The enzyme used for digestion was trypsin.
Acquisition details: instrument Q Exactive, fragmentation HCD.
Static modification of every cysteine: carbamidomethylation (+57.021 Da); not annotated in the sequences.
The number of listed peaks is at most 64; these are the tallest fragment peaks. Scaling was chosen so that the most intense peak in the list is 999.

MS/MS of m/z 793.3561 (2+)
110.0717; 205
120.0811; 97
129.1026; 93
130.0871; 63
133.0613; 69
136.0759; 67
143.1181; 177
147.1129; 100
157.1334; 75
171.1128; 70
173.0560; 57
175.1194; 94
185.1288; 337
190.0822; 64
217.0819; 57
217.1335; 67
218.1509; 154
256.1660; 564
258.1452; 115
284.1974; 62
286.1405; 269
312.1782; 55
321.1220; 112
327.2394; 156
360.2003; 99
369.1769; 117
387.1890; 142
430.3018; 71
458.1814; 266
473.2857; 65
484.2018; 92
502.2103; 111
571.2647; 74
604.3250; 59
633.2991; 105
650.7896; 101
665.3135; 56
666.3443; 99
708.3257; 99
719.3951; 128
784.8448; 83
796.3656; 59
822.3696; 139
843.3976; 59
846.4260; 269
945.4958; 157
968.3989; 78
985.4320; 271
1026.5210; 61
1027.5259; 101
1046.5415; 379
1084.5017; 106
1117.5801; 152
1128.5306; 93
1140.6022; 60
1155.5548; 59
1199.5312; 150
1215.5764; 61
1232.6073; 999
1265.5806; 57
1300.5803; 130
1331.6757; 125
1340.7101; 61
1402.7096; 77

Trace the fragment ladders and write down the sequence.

In neutral form, the 2+ precursor at m/z 793.3561 has a mass of 1584.698 Da.

In the y series, reading runs from the C-terminus and begins at water plus a proton (19.018):
y1 133.0613: +114.0435 = N
y2 190.0822: +57.0209 = G
y3 321.1220: +131.0398 = M
y4 458.1814: +137.0594 = H
y5 571.2647: +113.0833 = L/I
y6 708.3257: +137.0610 = H
y7 822.3696: +114.0439 = N
y8 985.4320: +163.0624 = Y
y9 1084.5017: +99.0697 = V
y10 1199.5312: +115.0295 = D
y11 1300.5803: +101.0491 = T
From the final y ion to the full peptide (MH+): 285.12 = a gap (could be E + R, in either order)

b ladder as read from the N-terminus, with a proton (1.007) as the base:
b2 173.0560: +172.0487 = a gap (could be D + G, in either order)
b3 286.1405: +113.0845 = L/I
b4 387.1890: +101.0485 = T
b5 502.2103: +115.0213 = D
b ion 1128.5306: +626.3203 = residues not identified by this step
b ion 1265.5806: +137.0500 = H
Step from the final b ion to the whole peptide (MH+ - H2O): 302.11 = residues not identified by this step

These singly charged ions give only part of the sequence: [gap 172.0487]LTDVYNHLHMGN. Each L may be isoleucine.

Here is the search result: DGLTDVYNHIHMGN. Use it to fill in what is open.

The gap of 172.0487 is DG, calculated 172.048.
Whole peptide: calculated 1584.699 Da, measured 1584.698.

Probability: 99%
Fragment annotation: 985.4320 = y(8) | 286.1405 = b(3) | 458.1814 = y(4) | 110.0717 = imm(H) | 1199.5312 = y(10) | 387.1890 = b(4) | 822.3696 = y(7) | 1300.5803 = y(11) | 369.1769 = b(4)-H2O | 258.1452 = a(3) | 321.1220 = y(3) | 502.2103 = b(5) | 1084.5017 = y(9) | 633.2991 = b(11)^2 | 650.7896 = y(11)^2 | 708.3257 = y(6) | 1128.5306 = b(10) | 484.2018 = b(5)-H2O | 784.8448 = parent-NH3^2 | 968.3989 = y(8)-NH3 | 571.2647 = y(5) | 133.0613 = y(1) | 136.0759 = imm(Y) | 190.0822 = y(2) | 1265.5806 = b(11) | 173.0560 = b(2)